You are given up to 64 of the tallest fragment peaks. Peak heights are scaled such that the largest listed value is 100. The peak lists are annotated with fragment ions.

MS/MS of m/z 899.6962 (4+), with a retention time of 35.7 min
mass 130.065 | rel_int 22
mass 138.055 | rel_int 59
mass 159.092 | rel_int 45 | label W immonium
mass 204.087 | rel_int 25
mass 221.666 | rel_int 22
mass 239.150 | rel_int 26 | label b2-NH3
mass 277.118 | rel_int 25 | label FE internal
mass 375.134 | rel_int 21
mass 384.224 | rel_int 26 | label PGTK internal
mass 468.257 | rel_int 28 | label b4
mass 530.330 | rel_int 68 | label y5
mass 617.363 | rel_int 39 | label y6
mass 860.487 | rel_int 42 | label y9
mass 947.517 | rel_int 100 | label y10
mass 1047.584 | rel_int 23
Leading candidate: VRPDSSGHGNTRPINPDWGTFEEVSGSVSPGTKK
Reliability: tentative, 60%
Other contenders: something else (tentative, 40%)
Observed mass: 3594.756 Da

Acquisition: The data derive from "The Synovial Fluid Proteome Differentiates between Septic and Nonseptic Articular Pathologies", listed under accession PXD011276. The sample was prepared from Equus caballus. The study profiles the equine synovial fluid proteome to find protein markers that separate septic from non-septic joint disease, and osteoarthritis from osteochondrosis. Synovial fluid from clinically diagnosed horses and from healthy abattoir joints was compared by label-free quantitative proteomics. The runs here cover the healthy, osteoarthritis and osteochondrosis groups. Conditions of this sample: material: synovial fluid; health: osteochondrosis; extract: ProteoMiner low-abundance protein enrichment, on-bead tryptic digest. Proteins were digested with trypsin. Instrument | Q Exactive.